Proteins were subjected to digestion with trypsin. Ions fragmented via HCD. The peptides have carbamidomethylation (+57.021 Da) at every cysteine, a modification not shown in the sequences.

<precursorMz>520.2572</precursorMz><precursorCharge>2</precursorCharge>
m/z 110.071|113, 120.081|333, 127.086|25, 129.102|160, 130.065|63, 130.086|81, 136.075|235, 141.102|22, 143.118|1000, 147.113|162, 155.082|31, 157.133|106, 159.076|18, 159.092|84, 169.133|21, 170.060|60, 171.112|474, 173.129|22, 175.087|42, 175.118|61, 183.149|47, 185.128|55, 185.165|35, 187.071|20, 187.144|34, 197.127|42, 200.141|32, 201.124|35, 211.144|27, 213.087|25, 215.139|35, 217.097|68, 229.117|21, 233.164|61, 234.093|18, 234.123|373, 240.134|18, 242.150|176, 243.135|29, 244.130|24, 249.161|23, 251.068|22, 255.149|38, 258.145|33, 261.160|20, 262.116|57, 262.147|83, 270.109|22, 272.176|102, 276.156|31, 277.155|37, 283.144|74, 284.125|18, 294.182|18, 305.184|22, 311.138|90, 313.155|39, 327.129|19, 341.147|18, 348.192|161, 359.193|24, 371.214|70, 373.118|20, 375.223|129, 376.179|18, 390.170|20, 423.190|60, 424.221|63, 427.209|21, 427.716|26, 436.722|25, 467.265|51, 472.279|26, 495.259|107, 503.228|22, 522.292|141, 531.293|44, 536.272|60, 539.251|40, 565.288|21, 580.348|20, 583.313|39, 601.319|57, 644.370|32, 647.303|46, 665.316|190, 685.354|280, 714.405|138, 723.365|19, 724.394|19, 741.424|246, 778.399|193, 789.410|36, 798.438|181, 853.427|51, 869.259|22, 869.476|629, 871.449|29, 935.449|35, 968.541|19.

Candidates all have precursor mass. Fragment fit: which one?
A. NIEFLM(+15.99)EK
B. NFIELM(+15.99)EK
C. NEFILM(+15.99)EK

Option B. Number of matched b and y ions: 4 for A, 7 for B and 4 for C.

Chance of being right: 99%
Peak identities:
Imm-F 120.081
y1-H2O 129.102
y1-NH3 130.086
y1 147.113
a2 234.123
y2-H2O 258.145
b2 262.116
y2 276.156
y3-CH4SO 359.193
y3 423.190
y4-CH4SO 472.279
y4 536.272
y5-CH4SO 601.319
y5-H2O 647.303
y5 665.316
y6-CH4SO 714.405
y6 778.399
Another precursor seems to contribute: AVALYFIDK (2+, m/z 520.29): b2 171.112, b3 242.150, y3 375.223, y4 522.292, y5 685.354, y6 798.438, y7 869.476, y8 968.541